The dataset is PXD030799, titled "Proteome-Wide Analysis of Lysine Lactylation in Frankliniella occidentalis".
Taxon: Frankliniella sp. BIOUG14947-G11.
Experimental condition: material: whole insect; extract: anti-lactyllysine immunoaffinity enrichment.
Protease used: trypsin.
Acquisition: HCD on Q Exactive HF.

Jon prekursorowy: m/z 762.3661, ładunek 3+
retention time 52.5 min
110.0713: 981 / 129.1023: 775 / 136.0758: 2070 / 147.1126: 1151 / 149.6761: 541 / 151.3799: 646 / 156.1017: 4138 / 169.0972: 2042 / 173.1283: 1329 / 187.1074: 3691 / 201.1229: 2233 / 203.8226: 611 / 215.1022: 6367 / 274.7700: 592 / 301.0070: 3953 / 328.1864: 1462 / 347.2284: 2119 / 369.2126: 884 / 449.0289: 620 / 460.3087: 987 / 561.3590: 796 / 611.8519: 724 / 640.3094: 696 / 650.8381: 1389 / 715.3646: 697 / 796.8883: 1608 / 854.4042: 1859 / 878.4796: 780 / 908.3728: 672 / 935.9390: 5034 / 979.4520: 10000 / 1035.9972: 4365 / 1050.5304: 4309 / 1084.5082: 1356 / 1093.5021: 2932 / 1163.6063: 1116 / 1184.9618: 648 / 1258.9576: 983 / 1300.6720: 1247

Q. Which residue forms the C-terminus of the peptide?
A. It is lysine (K).

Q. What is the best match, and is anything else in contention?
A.
* VDLSYDYEHLGDDTTTLK[Lactyl]K	0.90

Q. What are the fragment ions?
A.
imm(H): 110.0713
y_1-H2O: 129.1023
imm(Y): 136.0758
y_1: 147.1126
internal-LS-CO: 173.1283
a_2: 187.1074
internal-LS: 201.1229
b_2: 215.1022
b_3: 328.1864
y_2: 347.2284
y_3: 460.3087
y_4: 561.3590
y_11(2+): 650.8381
y_12(2+): 715.3646
y_13(2+): 796.8883
y_14(2+): 854.4042
y_7: 878.4796
y_15(2+): 935.9390
y_16(2+): 979.4520
y_17(2+): 1035.9972
y_9: 1050.5304
y_18-H2O(2+): 1084.5082
y_18(2+): 1093.5021
y_10: 1163.6063
y_11: 1300.6720

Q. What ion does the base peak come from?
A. You are looking at y_16(2+) at m/z 979.4520, which corresponds to the last 16 residues (SYDYEHLGDDTTTLKK), charge 2+.

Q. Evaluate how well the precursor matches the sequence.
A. The theoretical value, m/z 762.3655, yields a relative error of +0.8 ppm.

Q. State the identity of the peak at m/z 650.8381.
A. Ion y_11(2+) is the peak at m/z 650.8381: the last 11 residues (HLGDDTTTLKK), charge 2+.

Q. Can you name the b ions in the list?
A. b2 and b3.